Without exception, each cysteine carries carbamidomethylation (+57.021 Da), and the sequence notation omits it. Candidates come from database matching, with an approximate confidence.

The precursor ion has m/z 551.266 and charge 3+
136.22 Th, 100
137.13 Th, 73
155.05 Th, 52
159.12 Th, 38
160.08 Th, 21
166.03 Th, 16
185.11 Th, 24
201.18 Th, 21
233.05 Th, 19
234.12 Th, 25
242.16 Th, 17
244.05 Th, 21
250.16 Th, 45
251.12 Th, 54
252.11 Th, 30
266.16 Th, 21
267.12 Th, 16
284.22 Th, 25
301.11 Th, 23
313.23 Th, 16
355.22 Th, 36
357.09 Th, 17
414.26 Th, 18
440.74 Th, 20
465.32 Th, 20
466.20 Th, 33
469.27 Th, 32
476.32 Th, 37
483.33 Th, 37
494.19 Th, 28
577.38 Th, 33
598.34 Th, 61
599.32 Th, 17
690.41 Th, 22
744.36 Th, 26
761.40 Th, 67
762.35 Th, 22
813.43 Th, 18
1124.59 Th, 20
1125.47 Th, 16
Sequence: NYLHYSLYDQAEK[Label:13C(6)15N(2)], 0.99
Matched intensity: 47%
Bonds covered: 7 of 12
Explained peaks:
* 155.05 = y(1)
* 284.22 = y(2)
* 355.22 = y(3)
* 483.33 = y(4)
* 242.16 = y(4)^2
* 598.34 = y(5)
* 761.40 = y(6)
* 1124.59 = y(9)
* 266.16 = y(2)-H2O
* 465.32 = y(4)-H2O
* 744.36 = y(6)-NH3
* 250.16 = a(2)
* 136.22 = immonium Y
* 599.32 = y(5) isotope
* 762.35 = y(6) isotope
* 1125.47 = y(9) isotope

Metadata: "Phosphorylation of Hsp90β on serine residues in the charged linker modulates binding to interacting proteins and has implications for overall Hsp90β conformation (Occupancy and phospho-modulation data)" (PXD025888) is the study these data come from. The sample was sourced from Homo sapiens. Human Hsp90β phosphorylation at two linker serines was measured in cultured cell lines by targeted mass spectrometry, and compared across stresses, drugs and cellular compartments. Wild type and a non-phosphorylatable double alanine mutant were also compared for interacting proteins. The measurements were made on Orbitrap Fusion. Fragment m/z values are accurate only to about 0.5.